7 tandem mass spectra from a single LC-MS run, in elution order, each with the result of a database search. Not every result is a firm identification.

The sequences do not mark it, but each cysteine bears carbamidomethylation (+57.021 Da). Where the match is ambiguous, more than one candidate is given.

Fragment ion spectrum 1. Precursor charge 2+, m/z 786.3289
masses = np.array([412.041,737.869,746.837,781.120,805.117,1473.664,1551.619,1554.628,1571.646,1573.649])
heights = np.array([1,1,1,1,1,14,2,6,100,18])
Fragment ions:
1571.646  p
Leading candidate: NALSSENS[Phospho]RDENR, very weak; else NALS[Phospho]SENSRDENR, very weak; else NALSS[Phospho]ENSRDENR, very weak
These differ only in where the modification sits.

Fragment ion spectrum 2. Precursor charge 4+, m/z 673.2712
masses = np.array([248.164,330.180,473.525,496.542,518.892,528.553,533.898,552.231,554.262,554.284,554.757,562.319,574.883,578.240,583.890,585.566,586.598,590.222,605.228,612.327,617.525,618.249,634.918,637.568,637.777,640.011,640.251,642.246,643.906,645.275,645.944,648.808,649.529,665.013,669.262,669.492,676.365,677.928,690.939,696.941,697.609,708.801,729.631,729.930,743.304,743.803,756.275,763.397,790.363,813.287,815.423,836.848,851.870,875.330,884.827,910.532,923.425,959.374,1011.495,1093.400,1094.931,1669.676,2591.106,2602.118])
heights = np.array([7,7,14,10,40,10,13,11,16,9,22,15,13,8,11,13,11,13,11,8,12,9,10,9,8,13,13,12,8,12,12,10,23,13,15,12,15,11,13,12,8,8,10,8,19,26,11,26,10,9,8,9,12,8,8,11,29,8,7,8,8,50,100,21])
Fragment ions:
248.164  y2 +TK
562.319  y6
676.365  y7 +N
763.397  y8 +S
923.425  y9 +C
554.262  y11²⁺ +PS
1093.400  b21²⁺
578.240  b11-H3PO4²⁺
743.304  b15-H3PO4²⁺
1669.676  b17-H3PO4
875.330  b17-H2O²⁺
743.803  b15-H3PO4²⁺ iso1
Leading candidate: HGPS[Phospho]SSHMHNTGADSPSCSNGVASTK, very weak; else HGPSSS[Phospho]HMHNTGADSPSCSNGVASTK, very weak; else HGPSS[Phospho]SHMHNTGADSPSCSNGVASTK, very weak; else HGPSSSHMHNTGADS[Phospho]PSCSNGVASTK, very weak
These differ only in where the modification sits.

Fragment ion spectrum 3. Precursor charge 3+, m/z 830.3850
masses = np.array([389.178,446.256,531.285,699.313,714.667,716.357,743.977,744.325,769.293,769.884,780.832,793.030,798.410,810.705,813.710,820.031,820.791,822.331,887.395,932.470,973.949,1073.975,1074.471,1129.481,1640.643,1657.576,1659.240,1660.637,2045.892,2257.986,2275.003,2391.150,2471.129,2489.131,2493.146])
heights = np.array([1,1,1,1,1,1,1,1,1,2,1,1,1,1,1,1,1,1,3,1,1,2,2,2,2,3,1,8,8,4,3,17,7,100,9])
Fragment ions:
887.395  y16²⁺
2045.892  y19 +SGQ
1073.975  y20²⁺ +T
2275.003  y21 +Q
716.357  b7
2257.986  y21-NH3
1129.481  y21-NH3²⁺
2489.131  p
1074.471  y20²⁺ iso1
Leading candidate: LTQTSGQSTHTHKEPAS[Phospho]GDEGIK, weak; else LTQTSGQS[Phospho]THTHKEPASGDEGIK, very weak; else LTQTSGQST[Phospho]HTHKEPASGDEGIK, very weak; else LTQTSGQSTHT[Phospho]HKEPASGDEGIK, very weak
These differ only in where the modification sits.

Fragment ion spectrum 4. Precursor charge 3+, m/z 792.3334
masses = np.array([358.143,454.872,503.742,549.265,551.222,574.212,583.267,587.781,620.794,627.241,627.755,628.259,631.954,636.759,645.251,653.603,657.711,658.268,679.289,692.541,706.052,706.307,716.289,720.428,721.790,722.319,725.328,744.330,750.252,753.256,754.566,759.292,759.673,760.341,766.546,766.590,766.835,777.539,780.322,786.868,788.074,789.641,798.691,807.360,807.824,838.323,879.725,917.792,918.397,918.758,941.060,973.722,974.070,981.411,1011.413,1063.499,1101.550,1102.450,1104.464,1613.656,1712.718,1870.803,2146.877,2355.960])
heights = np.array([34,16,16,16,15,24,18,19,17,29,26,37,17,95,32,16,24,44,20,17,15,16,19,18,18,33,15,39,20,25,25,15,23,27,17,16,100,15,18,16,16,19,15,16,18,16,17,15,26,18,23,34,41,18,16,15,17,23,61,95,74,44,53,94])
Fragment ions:
721.790  y13²⁺
1613.656  y15 +GN
1712.718  y16 +V
1870.803  y18 +SA
2146.877  y20 +M[Oxidation]E
549.265  y4-H2O
679.289  y5-NH3
358.143  b3-H2O
574.212  b5-H2O
645.251  b6-H2O
744.330  b7-H2O
759.673  p-H3PO4³⁺
Leading candidate: EVM[Oxidation]ESAVGNSSGSGQNEES[Phospho]PRK, weak; else EVM[Oxidation]ESAVGNSSGS[Phospho]GQNEESPRK, very weak
These differ only in where the modification sits.

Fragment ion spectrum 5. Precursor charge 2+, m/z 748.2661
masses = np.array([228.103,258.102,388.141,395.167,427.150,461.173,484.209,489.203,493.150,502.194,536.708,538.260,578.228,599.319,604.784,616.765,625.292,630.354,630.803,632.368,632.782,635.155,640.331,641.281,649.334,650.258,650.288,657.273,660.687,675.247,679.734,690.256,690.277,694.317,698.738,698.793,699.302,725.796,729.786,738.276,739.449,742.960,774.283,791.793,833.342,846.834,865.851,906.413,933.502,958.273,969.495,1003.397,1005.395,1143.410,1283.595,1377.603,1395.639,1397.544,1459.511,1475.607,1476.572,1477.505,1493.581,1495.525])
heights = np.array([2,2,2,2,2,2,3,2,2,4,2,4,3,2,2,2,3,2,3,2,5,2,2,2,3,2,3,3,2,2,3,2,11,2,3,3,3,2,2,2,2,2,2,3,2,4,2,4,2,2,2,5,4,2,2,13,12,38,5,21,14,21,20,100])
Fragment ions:
538.260  y4
625.292  y5 +S
1003.397  y8 +PNS[Phospho]
502.194  y8²⁺
679.734  y11²⁺ +S[Phospho]ST
493.150  b4
958.273  b8
694.317  y6-H3PO4
774.283  y6-H2O
388.141  y6-NH3²⁺
395.167  b4-H3PO4
1495.525  p
Leading candidate: HS[Phospho]STPNS[Phospho]SEFSR, weak; else HSST[Phospho]PNS[Phospho]SEFSR, very weak; else HSS[Phospho]TPNS[Phospho]SEFSR, very weak
These differ only in where the modification sits.

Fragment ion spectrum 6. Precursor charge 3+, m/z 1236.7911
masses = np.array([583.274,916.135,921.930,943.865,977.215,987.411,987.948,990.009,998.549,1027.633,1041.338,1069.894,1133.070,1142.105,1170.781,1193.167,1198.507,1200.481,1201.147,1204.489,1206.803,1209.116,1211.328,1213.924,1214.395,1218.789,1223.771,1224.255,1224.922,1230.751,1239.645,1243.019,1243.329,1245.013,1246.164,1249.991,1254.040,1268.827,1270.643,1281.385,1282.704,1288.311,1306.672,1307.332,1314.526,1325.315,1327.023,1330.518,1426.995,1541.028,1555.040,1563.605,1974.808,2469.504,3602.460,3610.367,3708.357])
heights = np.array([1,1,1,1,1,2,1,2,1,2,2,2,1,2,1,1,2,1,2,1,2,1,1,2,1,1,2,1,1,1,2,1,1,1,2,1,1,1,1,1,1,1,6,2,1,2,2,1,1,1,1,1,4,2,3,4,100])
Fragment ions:
583.274  y5
1200.481  y10
1314.526  y11 +N
943.865  y16²⁺
1426.995  b24²⁺
1555.040  b26-NH3²⁺
3708.357  p
Leading candidate: IANS[Phospho]NNMNKSES[Phospho]DQEDNDDINDNDWSYGSEK, very weak; else IANS[Phospho]NNMNKS[Phospho]ESDQEDNDDINDNDWSYGSEK, very weak; else IANSNNMNKS[Phospho]ES[Phospho]DQEDNDDINDNDWSYGSEK, very weak
These differ only in where the modification sits.

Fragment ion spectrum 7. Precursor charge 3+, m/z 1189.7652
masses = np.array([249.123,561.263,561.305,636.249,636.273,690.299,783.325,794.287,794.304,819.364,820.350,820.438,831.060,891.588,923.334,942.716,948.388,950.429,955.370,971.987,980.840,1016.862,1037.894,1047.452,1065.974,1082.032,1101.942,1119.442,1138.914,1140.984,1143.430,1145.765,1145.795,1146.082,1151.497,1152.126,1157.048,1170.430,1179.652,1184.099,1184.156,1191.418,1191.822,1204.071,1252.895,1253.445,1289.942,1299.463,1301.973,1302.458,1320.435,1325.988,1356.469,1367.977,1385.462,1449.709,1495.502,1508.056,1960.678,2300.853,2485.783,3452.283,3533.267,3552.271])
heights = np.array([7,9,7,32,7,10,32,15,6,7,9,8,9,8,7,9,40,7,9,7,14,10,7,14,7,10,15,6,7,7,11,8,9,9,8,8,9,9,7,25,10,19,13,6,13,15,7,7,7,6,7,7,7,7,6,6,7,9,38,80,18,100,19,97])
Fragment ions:
1960.678  y16
980.840  y16²⁺
1037.894  y17²⁺ +N
1138.914  y19²⁺ +SD
561.263  b6
690.299  b7 +E
1301.973  b24²⁺
1143.430  y9-H2O
1495.502  y25-NH3²⁺
1184.099  p-NH3³⁺
Leading candidate: KSSSGNENDEQDSDNANMSTQS[Phospho]PVSS[Phospho]EEYDR, very weak; else KSSSGNENDEQDSDNANMSTQS[Phospho]PVSSEEY[Phospho]DR, very weak; else KSSSGNENDEQDSDNANMSTQSPVSS[Phospho]EEY[Phospho]DR, very weak; else KSSSGNENDEQDSDNANMSTQS[Phospho]PVS[Phospho]SEEYDR, very weak
These differ only in where the modification sits.

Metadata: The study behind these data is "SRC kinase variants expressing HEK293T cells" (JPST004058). The biological source of the sample is Homo sapiens. Conditions of this sample: strain: HEK293T; material: cell lysate; extract: TiO2 phosphopeptide enrichment. Protease used: trypsin.